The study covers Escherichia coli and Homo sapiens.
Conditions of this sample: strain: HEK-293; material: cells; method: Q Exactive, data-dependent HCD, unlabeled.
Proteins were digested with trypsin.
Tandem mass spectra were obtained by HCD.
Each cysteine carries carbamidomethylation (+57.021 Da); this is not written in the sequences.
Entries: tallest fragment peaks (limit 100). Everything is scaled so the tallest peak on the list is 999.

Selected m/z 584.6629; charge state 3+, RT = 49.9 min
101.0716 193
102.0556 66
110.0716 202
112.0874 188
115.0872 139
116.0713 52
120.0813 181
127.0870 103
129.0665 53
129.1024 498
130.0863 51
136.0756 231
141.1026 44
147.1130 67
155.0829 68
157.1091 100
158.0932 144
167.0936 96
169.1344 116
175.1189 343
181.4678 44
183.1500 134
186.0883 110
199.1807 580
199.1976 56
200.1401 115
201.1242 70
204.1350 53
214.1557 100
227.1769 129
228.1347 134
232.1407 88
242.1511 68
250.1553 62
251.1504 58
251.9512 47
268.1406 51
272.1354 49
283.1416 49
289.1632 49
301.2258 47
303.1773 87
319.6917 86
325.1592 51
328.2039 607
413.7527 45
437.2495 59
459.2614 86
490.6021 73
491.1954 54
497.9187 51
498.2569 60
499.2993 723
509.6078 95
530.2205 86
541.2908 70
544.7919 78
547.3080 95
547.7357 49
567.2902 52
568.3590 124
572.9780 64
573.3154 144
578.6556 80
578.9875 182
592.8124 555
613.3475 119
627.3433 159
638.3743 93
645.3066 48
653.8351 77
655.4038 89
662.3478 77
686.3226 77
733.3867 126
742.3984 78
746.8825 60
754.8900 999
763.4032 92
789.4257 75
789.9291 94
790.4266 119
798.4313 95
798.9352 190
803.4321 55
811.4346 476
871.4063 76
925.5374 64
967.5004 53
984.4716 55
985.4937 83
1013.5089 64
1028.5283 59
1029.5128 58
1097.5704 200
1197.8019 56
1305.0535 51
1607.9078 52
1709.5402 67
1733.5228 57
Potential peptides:
1) LLGQRPGPYDRPIGGR: 90%
Calculated mass: 1750.9591 Da
Precursor error: +4.4 ppm
Explained intensity: 59%
Protein's organism: Homo sapiens
Fragment annotation: {"101.0716": "immonium Q", "112.0874": "immonium R-NH3", "127.0870": "PG-CO internal", "136.0756": "immonium Y", "155.0829": "PG internal", "157.1091": "y1-H2O", "158.0932": "y1-NH3", "175.1189": "y1", "186.0883": "GQ internal", "199.1807": "a2", "227.1769": "b2", "228.1347": "IGG internal", "232.1407": "y2", "250.1553": "y5(2+)", "272.1354": "y3-NH3", "289.1632": "y3", "319.6917": "y6-NH3(2+)", "328.2039": "y6(2+)", "499.2993": "y5", "568.3590": "b5", "578.6556": "precursor-H2O(3+)", "578.9875": "precursor-NH3(3+)", "592.8124": "y11(2+)", "627.3433": "b11(2+)", "638.3743": "y6-NH3", "655.4038": "y6", "662.3478": "y12-NH3(2+)", "686.3226": "PGPYDR internal", "754.8900": "y14-NH3(2+)", "763.4032": "y14(2+)", "789.4257": "b15(2+)", "789.9291": "b15(2+) 13C", "790.4266": "b15(2+) 13C2", "811.4346": "y15-NH3(2+)", "1013.5089": "y9-NH3", "1097.5704": "b10"}